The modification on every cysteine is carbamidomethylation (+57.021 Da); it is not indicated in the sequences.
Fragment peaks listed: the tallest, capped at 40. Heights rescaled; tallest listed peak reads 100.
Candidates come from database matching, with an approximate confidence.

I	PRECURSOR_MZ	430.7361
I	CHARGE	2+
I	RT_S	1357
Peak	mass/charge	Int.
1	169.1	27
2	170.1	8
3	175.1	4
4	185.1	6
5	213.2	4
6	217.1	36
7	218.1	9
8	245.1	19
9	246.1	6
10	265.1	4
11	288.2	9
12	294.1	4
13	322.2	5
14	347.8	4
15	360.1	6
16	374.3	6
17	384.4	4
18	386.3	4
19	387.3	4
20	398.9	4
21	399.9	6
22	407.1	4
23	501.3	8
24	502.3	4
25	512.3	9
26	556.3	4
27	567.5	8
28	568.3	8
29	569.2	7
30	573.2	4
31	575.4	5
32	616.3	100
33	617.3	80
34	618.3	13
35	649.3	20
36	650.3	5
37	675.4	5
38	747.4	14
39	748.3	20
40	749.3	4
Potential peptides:
1) IMDNVLR - 50%
2) IMDNVIR - 50%
Peak annotations under the best match:
175.1,y1
217.1,a2
245.1,b2
288.2,y2
360.1,b3
374.3,y6²⁺
387.3,y3
501.3,y4
556.3,b5-NH3
573.2,b5
616.3,y5
747.4,y6

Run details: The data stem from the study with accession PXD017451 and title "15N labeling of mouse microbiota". Recorded for this sample: organism: Mus musculus gut microbiota; material: stool; treatment: 15N-labelled diet; mixture: labelled sample plus unlabelled day 0 reference. Enzyme used for proteolysis: trypsin. The instrument in this experiment was LTQ Orbitrap Elite; ions were fragmented by CID. The fragment scans are low resolution (about ±0.5 m/z).